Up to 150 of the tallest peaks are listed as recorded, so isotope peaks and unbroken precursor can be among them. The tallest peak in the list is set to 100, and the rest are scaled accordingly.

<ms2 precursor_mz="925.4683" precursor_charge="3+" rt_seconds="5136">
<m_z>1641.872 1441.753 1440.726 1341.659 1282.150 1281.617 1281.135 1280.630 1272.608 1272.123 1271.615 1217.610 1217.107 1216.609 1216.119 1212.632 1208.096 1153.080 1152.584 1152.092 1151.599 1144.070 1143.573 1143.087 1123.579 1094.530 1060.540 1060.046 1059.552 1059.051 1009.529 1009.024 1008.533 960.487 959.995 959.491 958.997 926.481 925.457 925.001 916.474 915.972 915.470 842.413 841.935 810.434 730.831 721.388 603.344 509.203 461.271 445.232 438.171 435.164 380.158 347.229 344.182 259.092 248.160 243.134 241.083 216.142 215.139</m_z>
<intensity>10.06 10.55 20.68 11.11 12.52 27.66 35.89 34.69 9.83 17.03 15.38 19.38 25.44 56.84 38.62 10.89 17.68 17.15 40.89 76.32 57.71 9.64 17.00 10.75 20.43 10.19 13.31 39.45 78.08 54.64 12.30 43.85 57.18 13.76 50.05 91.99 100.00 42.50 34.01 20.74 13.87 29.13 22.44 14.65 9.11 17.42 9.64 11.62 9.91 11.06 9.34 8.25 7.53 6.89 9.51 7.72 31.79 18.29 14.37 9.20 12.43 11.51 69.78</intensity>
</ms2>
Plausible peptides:
  TLEEGQTVSFEIVEGNRGPQAANVTK	0.99
Precursor mass error: -1.9 ppm | Bond coverage: 15 of 25 | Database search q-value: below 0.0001 | From protein: CspB (BATR1942_02145, A0ABN3Z6G6) | Residues: 40-65 | Protein's organism: Bacillus atrophaeus | Measured neutral mass: 2773.383 Da | Stretches of unproven order: T1-L2, G5-Q6, E11-I12, G15-Q20, T25-K26
Fragment matches: [(215.139, "b_2"), (216.142, "b_2 13C"), (241.083, "internal-EE-H2O"), (243.134, "internal-LE"), (248.160, "y_2"), (259.092, "internal-EE"), (344.182, "b_3"), (347.229, "y_3"), (461.271, "y_4"), (603.344, "y_6"), (810.434, "y_8-H2O"), (841.935, "y_16 2+"), (915.470, "y_17 2+"), (915.972, "y_17 2+ 13C"), (916.474, "y_17 2+ 13C2"), (958.997, "y_18 2+"), (959.491, "y_18 2+ 13C"), (959.995, "y_18 2+ 13C2"), (1008.533, "y_19 2+"), (1059.051, "y_20 2+"), (1059.552, "y_20 2+ 13C"), (1060.046, "y_20 2+ 13C2"), (1060.540, "y_20 2+ 13C3"), (1143.087, "y_22-NH3 2+"), (1151.599, "y_22 2+"), (1152.092, "y_22 2+ 13C"), (1152.584, "y_22 2+ 13C2"), (1153.080, "y_22 2+ 13C3"), (1212.632, "y_12"), (1216.119, "y_23 2+"), (1271.615, "y_24-H2O 2+"), (1272.123, "y_24-H2O 2+ 13C"), (1280.630, "y_24 2+"), (1281.135, "y_24 2+ 13C"), (1341.659, "y_13"), (1440.726, "y_14")]

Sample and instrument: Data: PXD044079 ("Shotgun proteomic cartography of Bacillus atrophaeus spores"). Biological source: Bacillus atrophaeus ATCC 9372. Sample conditions: strain: ATCC 9372; material: spores; extract: SDS-PAGE single band, trypsin digest. The digesting enzyme was trypsin. MS used: Q Exactive HF.